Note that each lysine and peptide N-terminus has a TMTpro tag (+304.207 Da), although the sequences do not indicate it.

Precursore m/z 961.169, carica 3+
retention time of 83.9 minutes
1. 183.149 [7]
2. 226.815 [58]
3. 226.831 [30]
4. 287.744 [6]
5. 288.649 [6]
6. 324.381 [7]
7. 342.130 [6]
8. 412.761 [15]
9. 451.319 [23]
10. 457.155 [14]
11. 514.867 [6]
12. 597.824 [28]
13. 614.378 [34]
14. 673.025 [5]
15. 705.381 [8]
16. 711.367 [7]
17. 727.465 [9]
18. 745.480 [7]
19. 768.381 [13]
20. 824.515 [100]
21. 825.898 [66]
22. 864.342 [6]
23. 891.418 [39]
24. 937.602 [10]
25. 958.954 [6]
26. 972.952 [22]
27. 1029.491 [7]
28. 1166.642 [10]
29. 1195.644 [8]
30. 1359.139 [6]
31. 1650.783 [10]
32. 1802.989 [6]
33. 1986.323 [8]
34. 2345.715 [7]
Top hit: REDLQFTPEDDMYLPLYK
Certainty: almost certain, 99%
Other possibilities: none in contention
Theoretical neutral mass: 2880.4865 Da
Intensity explained: 67%
Bond coverage: 10 of 17
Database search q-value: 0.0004
Protein match: Coenzyme F420:L-glutamate ligase-like domain-containing protein (Bd1262, Q6MNJ1)
Protein positions: 219-236
Taxon: Bdellovibrio bacteriovorus
Order not shown by the fragments: R1-D3, L4-T7, P8-D10
Annotated peaks:
1. 183.149 [7] = none
2. 226.815 [58] = none
3. 226.831 [30] = none
4. 287.744 [6] = none
5. 288.649 [6] = none
6. 324.381 [7] = none
7. 342.130 [6] = int PED
8. 412.761 [15] = y4++
9. 451.319 [23] = y1
10. 457.155 [14] = int PEDD
11. 514.867 [6] = none
12. 597.824 [28] = b7++
13. 614.378 [34] = y2
14. 673.025 [5] = none
15. 705.381 [8] = b3
16. 711.367 [7] = none
17. 727.465 [9] = y3
18. 745.480 [7] = none
19. 768.381 [13] = b10++
20. 824.515 [100] = y4
21. 825.898 [66] = b11++
22. 864.342 [6] = none
23. 891.418 [39] = b12++
24. 937.602 [10] = y5
25. 958.954 [6] = none
26. 972.952 [22] = b13++
27. 1029.491 [7] = b14++
28. 1166.642 [10] = none
29. 1195.644 [8] = none
30. 1359.139 [6] = none
31. 1650.783 [10] = b11
32. 1802.989 [6] = none
33. 1986.323 [8] = none
34. 2345.715 [7] = none

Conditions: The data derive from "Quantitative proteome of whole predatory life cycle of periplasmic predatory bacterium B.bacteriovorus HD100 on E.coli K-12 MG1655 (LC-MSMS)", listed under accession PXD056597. This one is from Bdellovibrio bacteriovorus HD100. Sample conditions: strain: HD100 and K-12 MG1655; material: cell pellet; genotype: wild type; medium: Ca/HEPES buffer. The proteins underwent trypsin digestion. Acquisition instrument: Orbitrap Fusion Lumos.